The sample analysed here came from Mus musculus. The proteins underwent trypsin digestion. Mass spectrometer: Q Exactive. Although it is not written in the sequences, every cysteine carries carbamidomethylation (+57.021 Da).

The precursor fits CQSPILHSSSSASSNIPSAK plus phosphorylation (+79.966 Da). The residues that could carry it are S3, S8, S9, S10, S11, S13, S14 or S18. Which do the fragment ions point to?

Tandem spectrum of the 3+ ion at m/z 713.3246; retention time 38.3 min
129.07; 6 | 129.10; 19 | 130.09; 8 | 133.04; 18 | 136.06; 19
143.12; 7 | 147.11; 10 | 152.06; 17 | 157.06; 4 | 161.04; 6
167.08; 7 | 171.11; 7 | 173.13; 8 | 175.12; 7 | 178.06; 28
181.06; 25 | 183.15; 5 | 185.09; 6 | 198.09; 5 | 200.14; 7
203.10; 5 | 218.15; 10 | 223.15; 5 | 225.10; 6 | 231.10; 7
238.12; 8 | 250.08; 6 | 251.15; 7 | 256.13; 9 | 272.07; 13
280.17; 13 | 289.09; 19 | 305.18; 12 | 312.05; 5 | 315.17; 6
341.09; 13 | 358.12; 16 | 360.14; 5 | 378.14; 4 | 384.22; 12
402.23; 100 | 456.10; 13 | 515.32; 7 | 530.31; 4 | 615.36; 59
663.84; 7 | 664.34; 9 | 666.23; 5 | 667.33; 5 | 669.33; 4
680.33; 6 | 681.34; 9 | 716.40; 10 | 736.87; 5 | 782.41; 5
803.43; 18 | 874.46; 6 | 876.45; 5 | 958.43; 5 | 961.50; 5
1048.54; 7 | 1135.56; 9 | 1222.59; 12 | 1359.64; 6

The site that agrees with b3 at 456.10, y14 2+ at 680.33 and y13 at 1222.59 is S3 and not S8. Supporting ion data: b3 at 456.10, y12 at 1135.56 and y13 at 1222.59. Fit: S3, not S9. Putting the modification on S3 matches b3 at 456.10, y12 at 1135.56 and y13 at 1222.59; putting it on S10 does not. Position of the modification: S3. Written out: CQS[Phospho]PILHSSSSASSNIPSAK.

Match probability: 0.99
Explained peaks: 129.10 (y1-H2O), 130.09 (y1-NH3), 133.04 (a1), 147.11 (y1), 167.08 (internal PS-H2O), 185.09 (internal PS), 200.14 (y2-H2O), 218.15 (y2), 223.15 (internal LH-CO), 225.10 (internal HS), 238.12 (internal PSA-H2O), 251.15 (internal LH), 256.13 (internal PSA), 272.07 (b2-NH3), 289.09 (b2), 305.18 (y3), 315.17 (internal SNI), 358.12 (b3-H3PO4), 378.14 (internal S[Phospho]PI), 384.22 (y4-H2O), 402.23 (y4), 456.10 (b3), 515.32 (y5), 666.23 (b5), 680.33 (y14 2+), 681.34 (b6-H3PO4), 716.40 (y7), 736.87 (y15 2+), 803.43 (y8), 874.46 (y9), 876.45 (y18-H3PO4 2+), 961.50 (y10), 1048.54 (y11), 1135.56 (y12), 1222.59 (y13), 1359.64 (y14)